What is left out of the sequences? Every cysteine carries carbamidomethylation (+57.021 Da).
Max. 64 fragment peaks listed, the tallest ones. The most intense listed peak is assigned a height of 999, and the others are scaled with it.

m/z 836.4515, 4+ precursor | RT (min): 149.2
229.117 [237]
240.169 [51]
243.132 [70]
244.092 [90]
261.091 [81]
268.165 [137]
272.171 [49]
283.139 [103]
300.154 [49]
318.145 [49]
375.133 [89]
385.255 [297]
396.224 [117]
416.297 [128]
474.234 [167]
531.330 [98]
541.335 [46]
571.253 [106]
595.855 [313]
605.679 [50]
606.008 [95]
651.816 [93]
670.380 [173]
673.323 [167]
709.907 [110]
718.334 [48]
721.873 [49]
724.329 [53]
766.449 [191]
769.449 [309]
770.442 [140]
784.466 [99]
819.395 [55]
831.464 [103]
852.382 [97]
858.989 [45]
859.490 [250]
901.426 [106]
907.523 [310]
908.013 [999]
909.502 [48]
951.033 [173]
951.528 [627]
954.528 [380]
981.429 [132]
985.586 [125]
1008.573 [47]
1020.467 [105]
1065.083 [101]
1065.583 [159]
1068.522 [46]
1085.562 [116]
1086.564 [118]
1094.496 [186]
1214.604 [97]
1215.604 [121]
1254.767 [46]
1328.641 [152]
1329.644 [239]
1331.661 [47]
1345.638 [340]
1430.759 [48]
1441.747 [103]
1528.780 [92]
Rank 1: KIGELEVGQMENISPGQ(+0.98)IIDEPIRPVNIPR, leaning, 75%; alternatively KIGELEVGQMENISPGQIIDEPIRPVNIPR selected as M+1, doubtful, 15%
The extra dalton could be deamidation or an isotope peak.
Source protein: Unconventional myosin-Va (Myo5a, Q99104) | Protein positions: 1437-1466 | Precursor neutral mass: 3341.777 Da
Labelled peaks for the leading candidate: {"int(EV)": 229.117, "int(EL)": 243.132, "int(EN)": 244.092, "int(ME)": 261.091, "y2": 272.171, "int(IGE)": 300.154, "int(MEN)": 375.133, "y3": 385.255, "y9^2": 531.330, "b5": 541.335, "y10^2": 595.855, "y16^3": 605.679, "y16^3+i": 606.008, "b6": 670.380, "y12^2": 709.907, "y13^2": 766.449, "b7": 769.449, "y15^2": 859.490, "y16^2": 908.013, "y17^2": 951.528, "b9": 954.528, "y19^2": 1065.083, "y19^2+i": 1065.583, "b10-NH3": 1068.522, "b10": 1085.562, "b10+i": 1086.564, "b11": 1214.604, "b11+i": 1215.604, "b12": 1328.641, "b12+i": 1329.644, "b13": 1441.747, "b14": 1528.780}

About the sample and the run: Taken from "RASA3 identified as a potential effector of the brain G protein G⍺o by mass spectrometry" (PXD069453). Taxon: Mus musculus. Sample details: material: whole brain lysate immunoprecipitate; treatment: anti-Gαo IP, GTPγS; dose: 100 µM nucleotide; extract: gel plug in-gel tryptic digest. The enzyme used for digestion was trypsin. Measurements were performed with Q Exactive Plus as the instrument.